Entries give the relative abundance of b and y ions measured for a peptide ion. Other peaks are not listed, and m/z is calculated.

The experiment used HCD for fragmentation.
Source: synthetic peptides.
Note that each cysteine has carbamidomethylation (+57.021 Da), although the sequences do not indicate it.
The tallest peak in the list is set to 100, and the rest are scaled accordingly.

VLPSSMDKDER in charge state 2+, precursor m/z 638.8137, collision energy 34
175.119 73 y1
213.160 5 b2
304.162 71 y2
397.179 4 y6++
419.188 25 y3
440.695 4 y7++
484.211 19 y8++
532.737 100 y9++
547.283 21 y4
589.280 7 y10++
662.310 20 y5
793.351 15 y6
880.383 26 y7
967.415 44 y8
1064.468 66 y9

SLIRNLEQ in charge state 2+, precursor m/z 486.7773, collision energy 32
147.076 74 y1
201.123 30 b2
276.119 4 y2
470.309 12 b4
584.352 34 b5
659.347 32 y5
697.436 46 b6
772.431 76 y6
826.478 100 b7

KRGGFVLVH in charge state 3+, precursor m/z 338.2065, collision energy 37
156.077 100 y1
200.127 2 b4++
255.145 17 y2
368.229 6 y3
399.246 5 b4
467.298 1 y4
546.315 7 b5
645.383 3 b6

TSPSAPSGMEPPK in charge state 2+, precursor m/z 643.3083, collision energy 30
147.113 3 y1
189.087 7 b2
244.166 6 y2
341.218 38 y3
421.707 12 y8++
444.209 1 b5
457.226 8 y9++
470.261 3 y4
549.268 100 y11++
592.784 1 y12++
658.323 5 y6
745.355 5 y7
842.408 79 y8
913.445 20 y9
1000.477 24 y10
1097.530 22 y11

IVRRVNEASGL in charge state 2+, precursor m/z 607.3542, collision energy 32
132.102 6 y1
189.123 11 y2
213.160 3 b2
276.155 8 y3
369.261 1 b3
369.740 3 b6++
434.262 15 b7++
469.780 4 b8++
513.296 6 b9++
525.362 2 b4
541.807 7 b10++
550.812 100 y10++
624.430 2 b5
845.448 3 y8

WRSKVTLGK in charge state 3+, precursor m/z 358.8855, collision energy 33
147.113 26 y1
204.134 100 y2
209.637 1 y4++
317.218 33 y3
329.195 20 b5++
343.188 15 b2
379.719 3 b6++
418.266 39 y4
430.220 8 b3
436.261 3 b7++
444.785 3 y8++
517.334 7 y5
558.315 68 b4

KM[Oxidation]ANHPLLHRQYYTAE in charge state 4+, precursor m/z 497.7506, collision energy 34
148.060 100 y1
219.098 21 y2
299.642 8 b5++
348.168 2 b6++
404.710 10 b7++
405.557 1 b10+++
448.244 10 b11+++
461.252 3 b8++
465.719 1 y7++
502.598 29 b12+++
556.952 21 b13+++
590.635 14 b14+++
598.277 23 b5
607.832 3 b10++
614.314 6 b15+++
620.633 1 y15+++
671.862 5 b11++
753.393 9 b12++
821.410 3 y13++
834.925 7 b13++
885.449 3 b14++

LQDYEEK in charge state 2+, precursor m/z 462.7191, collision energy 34
147.113 53 y1
242.150 22 b2
276.155 67 y2
357.177 4 b3
405.198 21 y3
568.261 44 y4
683.288 100 y5
811.347 40 y6

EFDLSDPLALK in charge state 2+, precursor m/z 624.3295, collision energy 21
147.113 12 y1
260.197 11 y2
277.118 13 b2
331.234 6 y3
392.145 13 b3
428.761 6 y8++
486.274 7 y9++
505.229 3 b4
541.371 26 y5
559.808 6 y10++
592.261 3 b5
656.398 32 y6
707.288 3 b6
743.430 100 y7
856.514 19 y8
971.541 38 y9

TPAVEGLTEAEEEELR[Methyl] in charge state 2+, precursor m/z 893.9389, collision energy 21
189.135 11 y1
199.108 6 b2
270.145 27 b3
302.219 12 y2
369.213 50 b4
498.256 62 b5
668.361 53 b7
689.346 10 y5
769.409 23 b8
794.889 28 y14++
818.389 28 y6
843.415 24 y15++
889.426 56 y7
898.452 26 b9
969.489 25 b10
1018.469 46 y8
1098.531 10 b11
1119.516 100 y9
1232.600 21 y10
1289.622 70 y11
1418.665 78 y12

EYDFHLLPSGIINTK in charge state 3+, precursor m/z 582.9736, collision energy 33
147.113 11 y1
238.147 1 y4++
248.160 15 y2
293.113 1 b2
294.689 2 y5++
362.203 43 y3
403.179 2 b6++
408.140 2 b3
415.243 86 y8++
475.287 58 y4
588.372 12 y5
596.856 5 y11++
645.393 56 y6
670.390 1 y12++
692.267 16 b5
727.904 5 y13++
732.425 77 y7
805.352 22 b6
829.478 100 y8
918.436 15 b7
942.562 10 y9
1055.646 2 y10

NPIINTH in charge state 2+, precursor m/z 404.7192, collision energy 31
156.077 100 y1
257.124 38 y2
325.187 12 b3
347.698 22 y6++
371.167 91 y3
484.251 58 y4
597.336 28 y5